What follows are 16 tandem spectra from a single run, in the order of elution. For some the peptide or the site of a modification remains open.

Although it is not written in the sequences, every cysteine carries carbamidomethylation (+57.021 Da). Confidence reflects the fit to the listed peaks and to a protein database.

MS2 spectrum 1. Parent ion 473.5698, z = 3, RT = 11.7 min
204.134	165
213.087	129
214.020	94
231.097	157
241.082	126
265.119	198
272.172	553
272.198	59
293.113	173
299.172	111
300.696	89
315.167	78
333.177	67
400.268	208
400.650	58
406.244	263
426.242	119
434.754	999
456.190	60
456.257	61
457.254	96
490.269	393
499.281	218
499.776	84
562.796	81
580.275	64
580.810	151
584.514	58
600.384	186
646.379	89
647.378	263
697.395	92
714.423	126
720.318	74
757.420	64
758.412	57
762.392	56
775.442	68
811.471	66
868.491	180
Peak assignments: 272.172 [y2 +PR], 400.268 [y3 +K], 600.384 [y4 +K[Lactyl]], 300.696 [y4++], 714.423 [y5 +N], 811.471 [y6 +P], 406.244 [y6++], 434.754 [y7++ +G], 499.281 [y8++ +E], 580.810 [y9++ +Y], 697.395 [y5-NH3], 426.242 [y7-NH3++], 490.269 [y8-H2O++], 241.082 [b2-H2O], 231.097 [a2], 265.119 [int(EY-CO)], 293.113 [int(EY)], 315.167 [int(NK[Lactyl])]
Possible peptides:
  EEYEGPNK[Lactyl]KPR	70%
  other	30%

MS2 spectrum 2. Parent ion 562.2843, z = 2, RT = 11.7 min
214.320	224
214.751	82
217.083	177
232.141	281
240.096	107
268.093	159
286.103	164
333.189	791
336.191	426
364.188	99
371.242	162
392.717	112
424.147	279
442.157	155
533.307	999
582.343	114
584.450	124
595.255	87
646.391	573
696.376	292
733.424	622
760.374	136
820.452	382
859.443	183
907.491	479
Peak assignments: 232.141 [y2 +GR], 333.189 [y3 +T], 533.307 [y4 +K[Lactyl]], 646.391 [y5 +L], 733.424 [y6 +S], 820.452 [y7 +S], 907.491 [y8 +S], 217.083 [b2 +ES], 286.103 [b3-H2O]
Possible peptides:
  ESSSSLK[Lactyl]TGR	90%
Modifications: lactylation on K7 | Error: +2.1 ppm | Protein: General transcription factor 3C polypeptide 1 (GTF3C1, Q12789) | Species: Homo sapiens

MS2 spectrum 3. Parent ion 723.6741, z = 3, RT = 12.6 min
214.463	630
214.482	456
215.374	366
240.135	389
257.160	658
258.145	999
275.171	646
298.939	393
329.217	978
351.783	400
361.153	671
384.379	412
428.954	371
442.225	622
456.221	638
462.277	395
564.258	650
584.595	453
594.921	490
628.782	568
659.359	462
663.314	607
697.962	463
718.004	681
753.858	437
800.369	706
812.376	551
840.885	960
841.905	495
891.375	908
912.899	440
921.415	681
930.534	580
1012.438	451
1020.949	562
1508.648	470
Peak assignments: 275.171 [y2 +QK], 663.314 [y5 +DCI], 800.369 [y6 +H], 840.885 [y14++], 329.217 [b2 +K[Lactyl]K], 456.221 [b7++], 564.258 [b9++ +SE], 628.782 [b10++ +E], 753.858 [b12++ +LH], 891.375 [b14++ +DC], 257.160 [y2-H2O], 258.145 [y2-NH3], 718.004 [parent-NH3+++]
Possible peptides:
  K[Lactyl]KCPSTHSEELHDCIQK	60%
  KK[Lactyl]CPSTHSEELHDCIQK	30%
These differ only in where the modification sits.
Protein: Glutamate--cysteine ligase regulatory subunit (GCLM, P48507) | Species: Homo sapiens

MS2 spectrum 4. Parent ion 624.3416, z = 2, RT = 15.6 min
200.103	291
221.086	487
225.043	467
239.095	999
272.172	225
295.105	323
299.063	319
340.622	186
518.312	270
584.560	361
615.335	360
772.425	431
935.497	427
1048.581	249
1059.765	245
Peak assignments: 272.172 [y2 +PR], 772.425 [y6], 935.497 [y7 +Y], 1048.581 [y8 +L], 200.103 [b2 +QA], 615.335 [parent-H2O++]
Possible peptides:
  QALYGDKK[Lactyl]PR	20%
  QALYGDK[Lactyl]KPR	15%
  other	65%
These differ only in where the modification sits.

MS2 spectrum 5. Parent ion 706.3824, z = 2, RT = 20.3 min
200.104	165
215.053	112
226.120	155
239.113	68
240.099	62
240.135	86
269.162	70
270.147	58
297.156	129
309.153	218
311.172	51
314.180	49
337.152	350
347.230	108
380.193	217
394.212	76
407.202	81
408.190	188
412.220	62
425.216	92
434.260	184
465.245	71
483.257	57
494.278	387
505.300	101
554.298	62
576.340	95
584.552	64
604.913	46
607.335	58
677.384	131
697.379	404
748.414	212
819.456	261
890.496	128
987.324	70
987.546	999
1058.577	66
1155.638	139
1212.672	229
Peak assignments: 347.230 [y2 +K[Lactyl]K], 434.260 [y3 +S], 505.300 [y4 +A], 576.340 [y5 +A], 677.384 [y6 +T], 748.414 [y7 +A], 819.456 [y8 +A], 890.496 [y9 +A], 987.546 [y10 +P], 494.278 [y10++], 1058.577 [y11 +A], 1155.638 [y12 +P], 1212.672 [y13 +G], 200.104 [b2 +QA], 425.216 [b5 +GPA], 239.113 [b3-H2O], 240.099 [b3-NH3], 337.152 [b4-NH3], 407.202 [b5-H2O], 408.190 [b5-NH3], 697.379 [parent-H2O++], 226.120 [int(AGP)], 240.135 [int(APA)], 297.156 [int(AGPA)], 311.172 [int(APAA)], 412.220 [int(PAAAT)], 483.257 [int(PAAATA)]
Possible peptides:
  QAGPAPAAATAASK[Lactyl]K	90%
Modifications: lactylation on K14 | Error: +2.5 ppm | Protein: Death-inducer obliterator 1 (DIDO1, Q9BTC0) | Species: Homo sapiens

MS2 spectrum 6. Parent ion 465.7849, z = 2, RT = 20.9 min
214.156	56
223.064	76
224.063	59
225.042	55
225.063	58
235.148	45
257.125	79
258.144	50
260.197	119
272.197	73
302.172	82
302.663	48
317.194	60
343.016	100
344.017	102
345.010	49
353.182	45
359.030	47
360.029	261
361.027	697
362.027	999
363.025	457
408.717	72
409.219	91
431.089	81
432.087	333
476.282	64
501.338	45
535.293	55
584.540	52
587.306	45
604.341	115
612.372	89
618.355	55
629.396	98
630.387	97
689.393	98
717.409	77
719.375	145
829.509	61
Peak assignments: 260.197 [y2 +LK], 501.338 [y4 +QI], 629.396 [y5 +Q], 829.509 [y6 +K[Lactyl]], 302.172 [b2 +TK[Lactyl]], 612.372 [y5-NH3]
Possible peptides:
  TK[Lactyl]QQILK	40%
  other	60%

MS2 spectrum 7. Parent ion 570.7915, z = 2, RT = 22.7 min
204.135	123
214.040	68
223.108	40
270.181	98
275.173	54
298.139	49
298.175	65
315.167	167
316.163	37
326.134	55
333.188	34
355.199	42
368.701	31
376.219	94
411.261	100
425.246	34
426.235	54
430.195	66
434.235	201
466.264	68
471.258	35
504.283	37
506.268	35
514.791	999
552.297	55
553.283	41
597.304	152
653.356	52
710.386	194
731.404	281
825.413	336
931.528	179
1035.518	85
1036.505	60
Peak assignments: 333.188 [y3 +TGR], 434.235 [y4 +T], 597.304 [y5 +Y], 710.386 [y6 +L], 825.413 [y7 +D], 315.167 [b2 +NK[Lactyl]], 430.195 [b3 +D], 316.163 [y3-NH3], 298.139 [b2-NH3]
Possible peptides:
  NK[Lactyl]DLYTTGR selected as M+1	90%
Modifications: lactylation on K2 | Protein: Proliferation marker protein Ki-67 (MKI67, P46013) | Species: Homo sapiens

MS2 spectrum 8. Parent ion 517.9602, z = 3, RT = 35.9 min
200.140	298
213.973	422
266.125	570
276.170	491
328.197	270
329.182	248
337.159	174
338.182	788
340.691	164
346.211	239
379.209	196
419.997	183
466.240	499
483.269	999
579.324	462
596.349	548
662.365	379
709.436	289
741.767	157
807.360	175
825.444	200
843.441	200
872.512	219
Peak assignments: 346.211 [y3 +QAK], 483.269 [y4 +H], 596.349 [y5 +I], 709.436 [y6 +L], 872.512 [y7 +Y], 338.182 [b2 +K[Lactyl]H], 466.240 [b3 +Q], 579.324 [b4 +I], 340.691 [b5++ +T], 843.441 [b6 +Y], 200.140 [y2-H2O], 328.197 [y3-H2O], 329.182 [y3-NH3], 662.365 [b5-H2O], 266.125 [int(HQ)], 379.209 [int(HQI)]
Possible peptides:
  K[Lactyl]HQITYLIHQAK	75%
  other	25%

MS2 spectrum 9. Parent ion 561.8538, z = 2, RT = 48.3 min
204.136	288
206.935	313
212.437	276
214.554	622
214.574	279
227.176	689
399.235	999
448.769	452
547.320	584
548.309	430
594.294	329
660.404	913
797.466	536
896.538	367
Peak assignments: 547.320 [y4], 660.404 [y5 +L], 797.466 [y6 +H], 399.235 [y6++], 896.538 [y7 +V], 448.769 [y7++], 227.176 [b2 +LL]
Possible peptides:
  LLVHLK[Lactyl]ATR	85%
  other	15%
Modifications: lactylation on K6 | Error: +0.9 ppm | Protein: Splicing factor 3B subunit 2 (SF3B2, Q13435) | Species: Homo sapiens

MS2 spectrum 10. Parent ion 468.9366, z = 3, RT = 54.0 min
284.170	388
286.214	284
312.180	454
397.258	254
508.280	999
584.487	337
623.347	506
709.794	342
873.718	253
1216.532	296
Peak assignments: 284.170 [y2 +HK], 397.258 [y3 +L], 623.347 [y5 +PE], 312.180 [y5++], 508.280 [b4-H2O]
Possible peptides:
  EPVK[Lactyl]IAAPELHK selected as M+1	40%
  other	60%

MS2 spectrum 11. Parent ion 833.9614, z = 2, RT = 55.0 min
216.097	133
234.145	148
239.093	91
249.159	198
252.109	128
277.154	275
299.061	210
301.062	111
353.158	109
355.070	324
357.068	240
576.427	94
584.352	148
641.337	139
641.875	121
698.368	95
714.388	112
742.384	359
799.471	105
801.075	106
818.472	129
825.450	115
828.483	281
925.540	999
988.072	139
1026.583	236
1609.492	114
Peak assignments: 234.145 [y2 +SK], 828.483 [y7], 925.540 [y8 +P], 1026.583 [y9 +T], 277.154 [b2 +LY], 641.337 [b5 +INH], 742.384 [b6 +T], 249.159 [a2], 825.450 [parent-NH3++], 252.109 [int(NH)], 353.158 [int(NHT)]
Possible peptides:
  LYINHTPPPLSK[Lactyl]SK	40%
  other	60%

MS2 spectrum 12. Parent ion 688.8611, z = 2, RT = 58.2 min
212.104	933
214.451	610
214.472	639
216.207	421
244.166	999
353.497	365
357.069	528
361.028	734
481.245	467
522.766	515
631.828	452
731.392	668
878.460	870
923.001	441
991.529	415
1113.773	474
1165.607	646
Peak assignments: 244.166 [y2 +PK], 731.392 [y6], 878.460 [y7 +F], 991.529 [y8 +L], 1165.607 [y10 +SS], 631.828 [y11++ +P], 212.104 [b2 +NP], 481.245 [b5-H2O]
Possible peptides:
  NPSSLFSK[Lactyl]EAPK	85%
  other	15%
Modifications: lactylation on K8 | Error: +6.8 ppm | Protein: ATP-dependent RNA helicase DDX24 (DDX24, Q9GZR7) | Species: Homo sapiens

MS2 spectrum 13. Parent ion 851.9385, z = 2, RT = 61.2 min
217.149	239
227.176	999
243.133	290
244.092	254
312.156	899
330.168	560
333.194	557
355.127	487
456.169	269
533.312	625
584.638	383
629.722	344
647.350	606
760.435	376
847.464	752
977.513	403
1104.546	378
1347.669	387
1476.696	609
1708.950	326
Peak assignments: 333.194 [y2 +WK], 533.312 [y3 +K[Lactyl]], 647.350 [y4 +N], 760.435 [y5 +L], 847.464 [y6 +S], 1347.669 [y10], 1476.696 [y11 +E], 227.176 [b2 +II], 243.133 [int(IE)], 244.092 [int(DQ)], 312.156 [int(ESL-H2O)], 330.168 [int(ESL)]
Possible peptides:
  IIEDQQESLNK[Lactyl]WK	75%
  other	25%

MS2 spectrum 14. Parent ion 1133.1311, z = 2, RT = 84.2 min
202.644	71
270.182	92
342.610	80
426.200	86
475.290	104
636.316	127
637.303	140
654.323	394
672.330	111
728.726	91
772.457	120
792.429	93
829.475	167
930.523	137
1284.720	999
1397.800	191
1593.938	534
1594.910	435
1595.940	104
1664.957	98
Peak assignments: 475.290 [y4], 772.457 [y7 +PTV], 829.475 [y8 +G], 930.523 [y9 +T], 1284.720 [y12 +PGK[Lactyl]], 1397.800 [y13 +L], 1593.938 [y15 +PV], 1664.957 [y16 +A], 672.330 [b8], 426.200 [b5-NH3], 654.323 [b8-H2O]
Possible peptides:
  GSLGQGTAPVLPGK[Lactyl]TGPTVTQVK	40%
  other	60%

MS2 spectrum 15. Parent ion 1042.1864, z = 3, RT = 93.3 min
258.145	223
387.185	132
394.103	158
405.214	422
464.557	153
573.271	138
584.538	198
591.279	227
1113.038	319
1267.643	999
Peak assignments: 1113.038 [y20++], 1267.643 [y23++ +PVL], 258.145 [b2 +K[Lactyl]G], 405.214 [b3 +F], 591.279 [b5 +GE], 573.271 [b5-H2O]
Possible peptides:
  K[Lactyl]GFGEPVLPRPPSLIQNECGQGEQASEK	40%
  other	60%

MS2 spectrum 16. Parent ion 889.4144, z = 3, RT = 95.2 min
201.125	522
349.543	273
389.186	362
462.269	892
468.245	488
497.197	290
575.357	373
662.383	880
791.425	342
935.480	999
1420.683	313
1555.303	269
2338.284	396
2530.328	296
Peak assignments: 462.269 [y3 +SK[Lactyl]R], 575.357 [y4 +I], 662.383 [y5 +S], 791.425 [y6 +E], 935.480 [y8 +GS], 468.245 [y8++], 201.125 [b2 +SI]
Possible peptides:
  SIVEGIIEEEEEDEEGSESISK[Lactyl]R selected as M+1	40%
  other	60%

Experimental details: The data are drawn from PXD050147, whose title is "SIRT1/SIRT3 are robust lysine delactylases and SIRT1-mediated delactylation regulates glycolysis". Organism(s): Homo sapiens. The study asks whether the sirtuins SIRT1 and SIRT3 remove lysine lactylation (Kla) and which proteins they target. Proteins from wild-type, SIRT1 knockout and SIRT3 knockout HepG2 cells were digested, and lactylated or acetylated peptides were enriched with pan-specific antibodies and quantified. Recorded for this sample: strain: HepG2; material: cells; health: hepatoblastoma; genotype: SIRT1 knockout; extract: lysine lactylation peptide enrichment (pan anti-Kla). Protease for the digest: trypsin. The spectra come from Q Exactive HF, and fragmentation was by HCD.